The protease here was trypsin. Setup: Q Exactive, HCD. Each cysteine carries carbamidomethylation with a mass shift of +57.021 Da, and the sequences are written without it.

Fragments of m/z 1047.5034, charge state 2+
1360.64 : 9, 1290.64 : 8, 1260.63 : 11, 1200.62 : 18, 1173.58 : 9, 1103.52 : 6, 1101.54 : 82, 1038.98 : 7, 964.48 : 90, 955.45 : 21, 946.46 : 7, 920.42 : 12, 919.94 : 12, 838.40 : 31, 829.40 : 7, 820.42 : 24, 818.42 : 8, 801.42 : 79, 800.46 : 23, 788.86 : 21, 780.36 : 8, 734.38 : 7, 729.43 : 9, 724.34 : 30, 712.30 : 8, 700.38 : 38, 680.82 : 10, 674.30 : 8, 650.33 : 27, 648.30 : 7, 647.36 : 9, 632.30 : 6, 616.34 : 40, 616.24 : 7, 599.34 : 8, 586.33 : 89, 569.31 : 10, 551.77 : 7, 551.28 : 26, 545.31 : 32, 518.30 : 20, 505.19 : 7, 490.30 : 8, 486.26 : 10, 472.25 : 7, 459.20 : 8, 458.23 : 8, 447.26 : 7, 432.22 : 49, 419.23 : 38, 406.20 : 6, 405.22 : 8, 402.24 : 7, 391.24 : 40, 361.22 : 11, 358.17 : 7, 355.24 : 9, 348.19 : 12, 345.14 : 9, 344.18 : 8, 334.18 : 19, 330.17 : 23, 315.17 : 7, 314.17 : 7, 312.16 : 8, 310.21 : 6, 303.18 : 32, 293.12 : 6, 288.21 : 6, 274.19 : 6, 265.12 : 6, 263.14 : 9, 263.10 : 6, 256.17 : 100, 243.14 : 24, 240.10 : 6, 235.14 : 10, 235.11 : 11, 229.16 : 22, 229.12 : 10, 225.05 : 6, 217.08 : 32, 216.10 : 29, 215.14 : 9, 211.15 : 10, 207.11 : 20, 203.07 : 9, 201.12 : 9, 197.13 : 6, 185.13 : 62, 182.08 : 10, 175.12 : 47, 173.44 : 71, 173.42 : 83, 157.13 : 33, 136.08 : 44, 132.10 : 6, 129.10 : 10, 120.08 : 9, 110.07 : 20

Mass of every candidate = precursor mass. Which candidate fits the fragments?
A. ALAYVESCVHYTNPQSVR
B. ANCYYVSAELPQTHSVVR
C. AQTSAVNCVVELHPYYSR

Option A, ALAYVESCVHYTNPQSVR.

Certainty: 90%
Interpreted peaks: imm(H) 110.07, imm(Y) 136.08, a2 157.13, y1 175.12, b2 185.13, int. VE-CO 201.12, int. AY-CO 207.11, int. TN 216.10, int. ES 217.08, int. VE 229.12, int. AY 235.11, int. YV-CO 235.14, b3 256.17, int. YV 263.14, y2 274.19, int. QSV 315.17, int. AYV 334.18, int. LAY 348.19, y3 361.22, a4 391.24, b4 419.23, int. LAYV 447.26, y4-NH3 472.25, a5 490.30, b5 518.30, y9^2+ 551.28, y5-NH3 569.31, y5 586.33, y11^2+ 680.82, y6 700.38, y12^2+ 724.34, b7 734.38, y13-NH3^2+ 780.36, y13^2+ 788.86, y7 801.42, y14-H2O^2+ 829.40, y14^2+ 838.40, y15^2+ 919.94, y16^2+ 955.45, y8 964.48, y9 1101.54, y10 1200.62, y11 1360.64